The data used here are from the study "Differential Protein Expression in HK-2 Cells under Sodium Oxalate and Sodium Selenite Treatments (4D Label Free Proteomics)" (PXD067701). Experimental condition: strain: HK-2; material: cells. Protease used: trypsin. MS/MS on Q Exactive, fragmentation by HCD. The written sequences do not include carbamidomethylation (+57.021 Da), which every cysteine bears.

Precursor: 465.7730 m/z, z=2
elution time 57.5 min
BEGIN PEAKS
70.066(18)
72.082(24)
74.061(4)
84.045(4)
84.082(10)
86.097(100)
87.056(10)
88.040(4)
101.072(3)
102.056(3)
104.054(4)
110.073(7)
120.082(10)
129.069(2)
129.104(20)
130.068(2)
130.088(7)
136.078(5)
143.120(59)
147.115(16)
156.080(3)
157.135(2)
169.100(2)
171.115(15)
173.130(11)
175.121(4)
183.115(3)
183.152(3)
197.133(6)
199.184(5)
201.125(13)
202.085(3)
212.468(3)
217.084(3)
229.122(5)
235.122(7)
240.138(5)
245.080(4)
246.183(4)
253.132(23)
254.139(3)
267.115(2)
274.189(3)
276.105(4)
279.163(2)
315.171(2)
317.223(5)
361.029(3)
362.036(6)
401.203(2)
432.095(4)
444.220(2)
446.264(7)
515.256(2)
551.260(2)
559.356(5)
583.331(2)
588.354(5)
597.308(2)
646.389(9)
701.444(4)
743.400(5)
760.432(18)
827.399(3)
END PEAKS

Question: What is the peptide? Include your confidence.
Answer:
#1 GLNSLEAVK (0.99)

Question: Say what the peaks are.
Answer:
72.082,imm. V
84.045,imm. E-H2O
84.082,imm. K-NH3
86.097,imm. L/I
87.056,imm. N
102.056,imm. E
129.104,y1-H2O
130.088,y1-NH3
143.120,a2
147.115,y1
171.115,b2
173.130,internal-SL-CO
183.115,internal-SL-H2O
201.125,internal-SL
202.085,internal-NS
246.183,y2
315.171,internal-LNS
317.223,y3
446.264,y4
559.356,y5
646.389,y6
743.400,y7-NH3
760.432,y7

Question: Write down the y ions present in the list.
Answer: y1, y2, y3, y4, y5, y6 and y7.

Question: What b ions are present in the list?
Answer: b2.

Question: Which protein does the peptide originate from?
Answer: Tropomyosin alpha-4 chain (TPM4, P67936), residues 3 to 11.

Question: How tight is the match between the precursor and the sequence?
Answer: The error is +14.2 ppm, given a calculated m/z of 465.7664.